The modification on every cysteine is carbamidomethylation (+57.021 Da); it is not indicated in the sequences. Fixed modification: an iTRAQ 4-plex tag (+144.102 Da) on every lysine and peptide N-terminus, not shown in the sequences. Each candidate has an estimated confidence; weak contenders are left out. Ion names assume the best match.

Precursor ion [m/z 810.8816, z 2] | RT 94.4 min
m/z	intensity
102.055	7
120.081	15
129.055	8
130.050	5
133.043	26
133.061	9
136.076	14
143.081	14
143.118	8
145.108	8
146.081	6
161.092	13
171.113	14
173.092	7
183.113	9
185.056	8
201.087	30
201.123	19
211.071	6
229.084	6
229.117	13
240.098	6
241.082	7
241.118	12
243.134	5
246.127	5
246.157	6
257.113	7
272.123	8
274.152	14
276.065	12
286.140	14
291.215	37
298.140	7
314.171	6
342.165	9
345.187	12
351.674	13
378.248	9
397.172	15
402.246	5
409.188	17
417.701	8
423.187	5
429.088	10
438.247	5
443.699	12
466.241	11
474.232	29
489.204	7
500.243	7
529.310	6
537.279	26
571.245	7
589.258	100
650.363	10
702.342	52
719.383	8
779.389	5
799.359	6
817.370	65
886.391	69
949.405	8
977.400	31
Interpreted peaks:
* 161.092 = y2
* 274.152 = b1
* 345.187 = b2
* 474.232 = b3
* 589.258 = b4
* 702.342 = b5
* 817.370 = b6
* 977.400 = b7
* 143.081 = y2-H2O
* 571.245 = b4-H2O
* 799.359 = b6-H2O
* 246.157 = a1
* 949.405 = a7
* 272.123 = int. AAE
* 102.055 = immonium E
* 133.043 = immonium C(cam)
* 145.108 = intact tag
Suggested sequence: EAEDLDCLAAEVAA (near certain, 99%)
Chemical formula: C64[13C]3H109N16[15N]O27S
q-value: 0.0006
Taxon: Homo sapiens
Neutral mass: 1619.749 Da

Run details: The sample comes from Homo sapiens. The digesting enzyme was trypsin. Data acquired on LTQ Orbitrap Velos.